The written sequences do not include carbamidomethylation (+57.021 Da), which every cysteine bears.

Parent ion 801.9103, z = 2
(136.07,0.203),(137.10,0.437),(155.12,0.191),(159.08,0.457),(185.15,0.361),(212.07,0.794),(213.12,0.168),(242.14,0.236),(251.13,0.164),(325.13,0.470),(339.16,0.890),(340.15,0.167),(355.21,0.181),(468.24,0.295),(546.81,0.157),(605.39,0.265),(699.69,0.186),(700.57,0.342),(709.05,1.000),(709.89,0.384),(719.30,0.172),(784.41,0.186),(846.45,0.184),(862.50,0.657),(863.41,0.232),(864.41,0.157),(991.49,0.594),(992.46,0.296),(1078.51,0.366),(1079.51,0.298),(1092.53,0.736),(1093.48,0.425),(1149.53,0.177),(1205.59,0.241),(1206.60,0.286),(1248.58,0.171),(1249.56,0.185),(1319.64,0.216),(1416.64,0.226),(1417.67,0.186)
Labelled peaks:
| m/z | ion |
|---|---|
| 159.08 | a2 |
| 185.15 | y1 |
| 242.14 | y2 |
| 339.16 | y3 |
| 468.24 | y4 |
| 546.81 | y10^2 |
| 605.39 | y5 |
| 709.05 | y13^2 |
| 862.50 | y8 |
| 863.41 | y8 iso1 |
| 991.49 | y9 |
| 992.46 | y9 iso1 |
| 1092.53 | y10 |
| 1093.48 | y10 iso1 |
| 1205.59 | y11 |
| 1319.64 | y12 |
| 1416.64 | y13 |
| 1417.67 | y13 iso1 |
Sequences that fit:
1. SVPNLTEGSLHEPGR[Label:13C(6)15N(4)] - 99%
Modifications: a heavy SILAC label on R15 | Elemental formula: C61[13C]6H109N17[15N]4O24 | Precursor mass error: +1.5 ppm | Intensity explained: 56% | Bonds covered: 11 of 14 | Protein's organism: Homo sapiens | Observed mass: 1601.806 Da | Residues the ladder does not order: S1-V2, G8-L10

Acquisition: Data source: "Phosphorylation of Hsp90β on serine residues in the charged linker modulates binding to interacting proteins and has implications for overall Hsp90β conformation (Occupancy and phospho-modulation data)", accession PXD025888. Sample species: Homo sapiens. What were the spectra measured on? Orbitrap Fusion. Fragment masses are of low resolution, good to about 0.5 m/z.